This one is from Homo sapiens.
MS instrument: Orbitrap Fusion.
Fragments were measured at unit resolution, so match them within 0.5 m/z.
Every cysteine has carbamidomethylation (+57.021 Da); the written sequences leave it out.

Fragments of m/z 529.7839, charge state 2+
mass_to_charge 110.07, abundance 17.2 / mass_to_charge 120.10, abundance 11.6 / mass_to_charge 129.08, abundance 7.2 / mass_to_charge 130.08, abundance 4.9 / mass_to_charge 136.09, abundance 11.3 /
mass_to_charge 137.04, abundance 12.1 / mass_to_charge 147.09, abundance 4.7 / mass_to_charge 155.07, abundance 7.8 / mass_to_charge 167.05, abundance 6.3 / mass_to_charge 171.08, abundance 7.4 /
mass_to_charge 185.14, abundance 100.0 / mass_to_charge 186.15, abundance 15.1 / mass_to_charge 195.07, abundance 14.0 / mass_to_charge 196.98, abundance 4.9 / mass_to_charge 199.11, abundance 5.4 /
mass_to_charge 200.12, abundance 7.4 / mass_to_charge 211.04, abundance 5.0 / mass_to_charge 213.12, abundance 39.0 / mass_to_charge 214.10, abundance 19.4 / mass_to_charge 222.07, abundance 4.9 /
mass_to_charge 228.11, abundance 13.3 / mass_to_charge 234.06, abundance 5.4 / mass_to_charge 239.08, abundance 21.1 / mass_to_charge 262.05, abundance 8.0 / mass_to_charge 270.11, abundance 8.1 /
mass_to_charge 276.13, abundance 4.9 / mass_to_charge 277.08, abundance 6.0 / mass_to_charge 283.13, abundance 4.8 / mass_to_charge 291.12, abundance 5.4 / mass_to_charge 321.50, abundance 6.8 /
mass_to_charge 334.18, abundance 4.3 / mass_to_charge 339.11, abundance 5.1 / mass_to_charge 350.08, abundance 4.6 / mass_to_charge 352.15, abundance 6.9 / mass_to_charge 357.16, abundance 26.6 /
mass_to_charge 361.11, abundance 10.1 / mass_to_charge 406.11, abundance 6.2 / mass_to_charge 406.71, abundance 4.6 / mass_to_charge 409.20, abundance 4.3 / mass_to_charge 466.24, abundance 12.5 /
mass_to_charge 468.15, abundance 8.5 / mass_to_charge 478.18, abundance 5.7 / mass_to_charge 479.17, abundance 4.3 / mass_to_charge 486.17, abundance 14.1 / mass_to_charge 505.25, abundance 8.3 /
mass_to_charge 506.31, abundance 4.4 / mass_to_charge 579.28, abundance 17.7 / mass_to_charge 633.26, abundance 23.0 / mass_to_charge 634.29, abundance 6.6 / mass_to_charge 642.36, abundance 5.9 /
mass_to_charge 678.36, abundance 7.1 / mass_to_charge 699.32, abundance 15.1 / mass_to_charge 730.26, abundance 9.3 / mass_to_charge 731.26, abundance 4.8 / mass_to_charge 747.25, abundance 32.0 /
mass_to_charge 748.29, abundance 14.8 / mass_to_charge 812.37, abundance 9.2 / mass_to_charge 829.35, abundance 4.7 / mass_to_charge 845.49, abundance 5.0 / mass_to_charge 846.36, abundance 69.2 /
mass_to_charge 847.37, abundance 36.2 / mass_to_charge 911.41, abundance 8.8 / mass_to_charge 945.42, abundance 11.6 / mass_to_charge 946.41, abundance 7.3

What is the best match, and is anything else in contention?
#1 LVVNFESDK(+8) - 99%

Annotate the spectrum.
185.14,a2
846.36,y7
213.12,b2
847.37,y7 iso1
747.25,y6
357.16,y3
633.26,y5
748.29,y6 iso1
486.17,y4
195.07,b2-H2O
137.04,y1-H2O
945.42,y8
120.10,F immonium
730.26,y6-NH3
468.15,y4-H2O
270.11,y2
155.07,y1
946.41,y8 iso1
634.29,y5 iso1
339.11,y3-H2O
731.26,y6-NH3 iso1
829.35,y7-NH3
409.20,b4-NH3

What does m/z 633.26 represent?
Ion: y5. m/z: 633.26. Corresponds to the last 5 residues (FESDK), charge 1+.

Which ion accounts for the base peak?
What appears at m/z 185.14 is a2, namely the first 2 residues (LV), charge 1+, minus CO.